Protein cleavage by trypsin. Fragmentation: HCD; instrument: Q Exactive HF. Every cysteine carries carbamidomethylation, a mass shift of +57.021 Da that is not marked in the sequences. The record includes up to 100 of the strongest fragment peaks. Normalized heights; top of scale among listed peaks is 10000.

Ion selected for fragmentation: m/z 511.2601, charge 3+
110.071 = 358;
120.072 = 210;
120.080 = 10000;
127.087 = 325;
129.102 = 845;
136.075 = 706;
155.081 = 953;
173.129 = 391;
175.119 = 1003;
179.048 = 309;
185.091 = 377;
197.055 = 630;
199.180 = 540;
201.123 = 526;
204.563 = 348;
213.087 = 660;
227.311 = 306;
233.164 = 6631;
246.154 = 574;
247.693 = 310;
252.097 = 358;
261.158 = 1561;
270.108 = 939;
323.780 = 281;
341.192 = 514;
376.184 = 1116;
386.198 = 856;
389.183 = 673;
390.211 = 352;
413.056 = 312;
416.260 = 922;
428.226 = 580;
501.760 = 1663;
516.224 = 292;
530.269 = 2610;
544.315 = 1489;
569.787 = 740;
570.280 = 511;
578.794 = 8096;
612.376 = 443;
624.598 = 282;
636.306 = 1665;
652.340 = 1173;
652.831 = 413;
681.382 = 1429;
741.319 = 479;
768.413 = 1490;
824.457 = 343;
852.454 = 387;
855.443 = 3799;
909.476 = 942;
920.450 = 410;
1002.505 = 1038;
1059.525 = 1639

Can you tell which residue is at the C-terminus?
Arginine, R.

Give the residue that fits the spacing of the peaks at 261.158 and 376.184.
With a residue mass of 115.027, aspartate (D) matches the gap of 115.026.

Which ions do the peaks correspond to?
| m/z | ion |
|---|---|
| 175.119 | y1 |
| 246.154 | y2 |
| 416.260 | y4 |
| 544.315 | y5 |
| 681.382 | y6 |
| 341.192 | y6++ |
| 768.413 | y7 |
| 855.443 | y8 |
| 428.226 | y8++ |
| 1002.505 | y9 |
| 501.760 | y9++ |
| 1059.525 | y10 |
| 578.794 | y11++ |
| 386.198 | y11+++ |
| 636.306 | y12++ |
| 261.158 | b2 |
| 376.184 | b3 |
| 530.269 | b5 |
| 569.787 | y11-H2O++ |
| 570.280 | y11-NH3++ |
| 233.164 | a2 |
| 127.087 | int PG-CO |
| 155.081 | int PG |
| 185.091 | int DP-CO |
| 213.087 | int DP |
| 270.108 | int DPG |
| 389.183 | int PGFS |
| 110.071 | immonium H |
| 120.080 | immonium F |

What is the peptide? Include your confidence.
FLDPGFSSHQAVAR, probability 99%